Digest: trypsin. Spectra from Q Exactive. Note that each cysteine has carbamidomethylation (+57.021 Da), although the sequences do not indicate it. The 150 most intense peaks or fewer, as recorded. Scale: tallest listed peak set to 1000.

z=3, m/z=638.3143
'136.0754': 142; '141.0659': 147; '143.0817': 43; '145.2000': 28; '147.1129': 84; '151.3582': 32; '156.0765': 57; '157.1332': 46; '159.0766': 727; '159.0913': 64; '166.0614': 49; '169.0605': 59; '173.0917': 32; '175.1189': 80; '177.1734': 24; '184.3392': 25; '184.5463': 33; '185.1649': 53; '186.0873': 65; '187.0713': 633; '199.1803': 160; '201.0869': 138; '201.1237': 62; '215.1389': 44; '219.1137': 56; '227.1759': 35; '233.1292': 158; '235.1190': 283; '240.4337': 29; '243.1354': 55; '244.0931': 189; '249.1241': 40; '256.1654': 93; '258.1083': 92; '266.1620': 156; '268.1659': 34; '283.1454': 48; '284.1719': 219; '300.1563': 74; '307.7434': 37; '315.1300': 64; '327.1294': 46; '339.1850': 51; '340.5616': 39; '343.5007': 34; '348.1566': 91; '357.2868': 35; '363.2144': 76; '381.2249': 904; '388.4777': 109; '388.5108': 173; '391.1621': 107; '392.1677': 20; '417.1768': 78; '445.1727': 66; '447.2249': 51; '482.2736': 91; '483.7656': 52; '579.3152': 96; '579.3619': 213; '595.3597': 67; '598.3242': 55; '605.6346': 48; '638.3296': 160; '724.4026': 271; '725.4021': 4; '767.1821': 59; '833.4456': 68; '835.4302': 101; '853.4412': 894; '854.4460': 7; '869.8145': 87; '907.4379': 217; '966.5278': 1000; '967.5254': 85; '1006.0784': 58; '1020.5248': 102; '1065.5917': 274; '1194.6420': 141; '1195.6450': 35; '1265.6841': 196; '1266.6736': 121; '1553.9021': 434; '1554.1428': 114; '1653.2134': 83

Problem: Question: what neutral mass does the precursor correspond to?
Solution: The neutral mass is 1911.921 Da, from (m/z − 1.00728) × 3.

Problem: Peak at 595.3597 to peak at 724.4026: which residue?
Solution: They sit 129.0429 apart, and that matches glutamate (E) (residue mass 129.0426).

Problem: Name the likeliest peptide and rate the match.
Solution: DAANEFAEVIEEITPHK, secure, 99%

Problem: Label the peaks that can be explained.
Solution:
147.1129 → y1
284.1719 → y2
381.2249 → y3
482.2736 → y4
595.3597 → y5
724.4026 → y6
853.4412 → y7
966.5278 → y8
483.7656 → y8(2+)
1065.5917 → y9
1194.6420 → y10
1265.6841 → y11
187.0713 → b2
258.1083 → b3
266.1620 → y2-H2O
363.2144 → y3-H2O
233.1292 → y4-NH3(2+)
835.4302 → y7-H2O
169.0605 → b2-H2O
159.0766 → a2
143.0817 → int(AA)
173.0917 → int(AE-CO)
186.0873 → int(AN)
201.0869 → int(AE)
215.1389 → int(IT)
219.1137 → int(FA)
235.1190 → int(PH)
243.1354 → int(IE)
244.0931 → int(NE)
300.1563 → int(AEV)
315.1300 → int(ANE)
348.1566 → int(EFA)
391.1621 → int(NEF)
447.2249 → int(FAEV)
392.1677 → int(NEF) iso1
725.4021 → y6 iso1
854.4460 → y7 iso1
967.5254 → y8 iso1
1195.6450 → y10 iso1